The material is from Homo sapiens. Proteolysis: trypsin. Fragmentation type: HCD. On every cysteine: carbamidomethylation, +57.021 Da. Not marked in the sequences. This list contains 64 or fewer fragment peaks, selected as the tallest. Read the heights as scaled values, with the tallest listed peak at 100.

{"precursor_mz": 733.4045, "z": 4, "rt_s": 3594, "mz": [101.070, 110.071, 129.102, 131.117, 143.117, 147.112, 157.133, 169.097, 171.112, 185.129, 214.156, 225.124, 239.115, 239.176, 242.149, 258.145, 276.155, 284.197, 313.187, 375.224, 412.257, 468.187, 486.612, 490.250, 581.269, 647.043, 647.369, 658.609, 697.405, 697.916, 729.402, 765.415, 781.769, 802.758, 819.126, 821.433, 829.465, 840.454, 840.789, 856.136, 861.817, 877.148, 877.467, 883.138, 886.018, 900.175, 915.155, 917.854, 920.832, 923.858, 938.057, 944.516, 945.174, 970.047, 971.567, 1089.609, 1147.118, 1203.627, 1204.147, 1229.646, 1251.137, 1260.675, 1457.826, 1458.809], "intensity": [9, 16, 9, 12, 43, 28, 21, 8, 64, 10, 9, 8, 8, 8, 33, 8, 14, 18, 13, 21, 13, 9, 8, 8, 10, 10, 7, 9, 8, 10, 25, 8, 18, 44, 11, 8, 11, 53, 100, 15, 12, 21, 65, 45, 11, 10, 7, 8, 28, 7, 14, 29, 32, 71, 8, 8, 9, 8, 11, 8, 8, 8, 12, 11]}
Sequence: VAIQLNDTHPALSIPELM[Oxidation]RILVDVEK (99%)
Modifications: oxidation on M18
Cleavages seen: 13 of 25
Protein match: Glycogen phosphorylase, brain form (PYGB, P11216)
Position in protein: 334-359
Organism: Homo sapiens
Interpreted peaks: 840.789 [y22(3+) iso1] | 970.047 [y17(2+)] | 171.112 [b2] | 840.454 [y22(3+)] | 883.138 [y23(3+)] | 802.758 [y21(3+)] | 143.117 [a2] | 242.149 [internal-IQ] | 944.516 [y25(3+)] | 147.112 [y1] | 920.832 [y24(3+)] | 729.402 [y12(2+)] | 375.224 [y3] | 157.133 [internal-AI-28] | 284.197 [b3] | 110.071 [H immonium] | 276.155 [y2] | 412.257 [b4] | 313.187 [internal-AIQ] | 1457.826 [y12] | 886.018 [y15(2+)] | 829.465 [y14(2+)] | 185.129 [internal-AI] | 647.043 [y17(3+)] | 101.070 [Q immonium] | 468.187 [internal-NDTH] | 129.102 [y1-18] | 214.156 [internal-IQ-28] | 239.115 [internal-TH] | 169.097 [internal-PA] | 1203.627 [y21(2+)] | 490.250 [y4] | 486.612 [y12(3+)] | 258.145 [y2-18] | 697.405 [y12-64(2+)]